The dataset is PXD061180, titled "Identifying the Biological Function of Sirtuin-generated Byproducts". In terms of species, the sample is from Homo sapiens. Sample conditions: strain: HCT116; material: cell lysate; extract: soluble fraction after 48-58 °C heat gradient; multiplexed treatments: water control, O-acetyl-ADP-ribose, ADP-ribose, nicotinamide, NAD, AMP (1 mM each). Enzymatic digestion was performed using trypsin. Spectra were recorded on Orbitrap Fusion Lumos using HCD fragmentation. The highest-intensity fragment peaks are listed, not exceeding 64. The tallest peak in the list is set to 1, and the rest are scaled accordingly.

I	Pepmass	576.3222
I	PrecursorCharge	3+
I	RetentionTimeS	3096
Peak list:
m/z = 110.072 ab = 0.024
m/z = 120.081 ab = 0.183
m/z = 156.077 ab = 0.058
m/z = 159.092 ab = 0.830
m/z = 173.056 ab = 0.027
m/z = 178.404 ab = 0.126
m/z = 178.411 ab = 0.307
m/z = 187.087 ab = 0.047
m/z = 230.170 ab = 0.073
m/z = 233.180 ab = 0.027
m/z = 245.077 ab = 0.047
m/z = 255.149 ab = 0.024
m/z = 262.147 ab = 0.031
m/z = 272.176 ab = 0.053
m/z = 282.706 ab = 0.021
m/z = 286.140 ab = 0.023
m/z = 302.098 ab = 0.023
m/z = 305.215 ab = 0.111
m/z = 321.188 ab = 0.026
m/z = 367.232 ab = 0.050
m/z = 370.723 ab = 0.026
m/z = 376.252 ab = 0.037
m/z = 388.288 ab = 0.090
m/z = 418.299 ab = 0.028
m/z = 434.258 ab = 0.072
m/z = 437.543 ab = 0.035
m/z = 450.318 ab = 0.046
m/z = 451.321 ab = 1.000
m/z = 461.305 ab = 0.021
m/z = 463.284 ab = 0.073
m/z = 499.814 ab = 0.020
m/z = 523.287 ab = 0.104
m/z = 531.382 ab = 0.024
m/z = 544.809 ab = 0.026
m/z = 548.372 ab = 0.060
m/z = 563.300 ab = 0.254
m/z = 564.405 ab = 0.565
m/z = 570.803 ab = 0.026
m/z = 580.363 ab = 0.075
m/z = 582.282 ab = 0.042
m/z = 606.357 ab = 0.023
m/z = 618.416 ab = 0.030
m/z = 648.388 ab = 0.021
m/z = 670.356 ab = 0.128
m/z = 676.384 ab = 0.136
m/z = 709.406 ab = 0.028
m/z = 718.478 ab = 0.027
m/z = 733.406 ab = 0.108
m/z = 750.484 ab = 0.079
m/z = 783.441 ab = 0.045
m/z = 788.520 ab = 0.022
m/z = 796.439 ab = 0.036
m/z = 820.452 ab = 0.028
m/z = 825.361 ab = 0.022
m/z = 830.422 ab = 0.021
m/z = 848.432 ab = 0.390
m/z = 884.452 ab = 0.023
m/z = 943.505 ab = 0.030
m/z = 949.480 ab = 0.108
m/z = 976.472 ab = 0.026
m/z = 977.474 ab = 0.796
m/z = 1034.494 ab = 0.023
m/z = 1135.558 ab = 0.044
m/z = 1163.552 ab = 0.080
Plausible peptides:
1. [TMTpro]-EELGDEWLK[TMTpro]	99%
Formula: C66[13C]14H125N13[15N]4O24
Precursor mass error: +0.8 ppm
Intensity explained: 69%
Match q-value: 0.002
Source protein: Deoxyribose-phosphate aldolase (DERA, Q9Y315)
Position in protein: 274-282
Organism: Homo sapiens
Observed mass: 1725.945 Da
Stretches of unproven order: none
Ions assigned: 159.092 is imm W, 173.056 is internal GD, 245.077 is internal DE, 282.706 is y2++, 286.140 is internal LGD, 302.098 is internal GDE, 305.215 is intact tag, 367.232 is y3-NH3++, 434.258 is b1, 451.321 is y1, 563.300 is b2, 564.405 is y2, 648.388 is a3, 676.384 is b3, 733.406 is b4, 750.484 is y3, 830.422 is b5-H2O, 848.432 is b5, 949.480 is a6, 977.474 is b6, 1135.558 is a7, 1163.552 is b7